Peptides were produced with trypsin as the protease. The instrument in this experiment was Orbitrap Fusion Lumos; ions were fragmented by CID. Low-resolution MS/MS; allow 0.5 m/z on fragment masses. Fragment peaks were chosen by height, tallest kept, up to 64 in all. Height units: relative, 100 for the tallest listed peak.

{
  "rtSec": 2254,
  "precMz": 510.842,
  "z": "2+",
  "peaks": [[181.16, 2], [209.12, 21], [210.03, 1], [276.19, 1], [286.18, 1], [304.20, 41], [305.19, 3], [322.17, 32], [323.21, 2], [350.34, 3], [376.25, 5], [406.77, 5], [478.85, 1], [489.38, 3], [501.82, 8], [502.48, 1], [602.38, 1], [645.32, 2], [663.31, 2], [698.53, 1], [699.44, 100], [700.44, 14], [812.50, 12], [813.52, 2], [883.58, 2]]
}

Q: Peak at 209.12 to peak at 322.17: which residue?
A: Difference 113.05, in line with leucine or isoleucine (L/I) (residue mass 113.08).

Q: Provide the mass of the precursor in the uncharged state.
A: The m/z less the proton mass (1.00728), all multiplied by 2, is 1019.669 Da.

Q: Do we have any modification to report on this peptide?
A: Yes, it bears a TMT 6/10/11-plex tag on K7.

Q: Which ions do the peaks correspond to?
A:
* 376.25 = y1
* 489.38 = y2
* 602.38 = y3
* 699.44 = y4
* 350.34 = y4^2
* 812.50 = y5
* 406.77 = y5^2
* 209.12 = b2
* 322.17 = b3
* 304.20 = b3-H2O
* 501.82 = precursor-H2O^2
* 700.44 = y4+i
* 813.52 = y5+i

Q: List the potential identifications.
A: HAIPIIK(tmt) (99%)

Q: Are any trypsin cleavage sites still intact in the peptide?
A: No.

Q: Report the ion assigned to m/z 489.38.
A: m/z 489.38 is assigned as y2, that is, the last 2 residues (IK), charge 1+.

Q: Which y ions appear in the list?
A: y1, y2, y3, y4 and y5.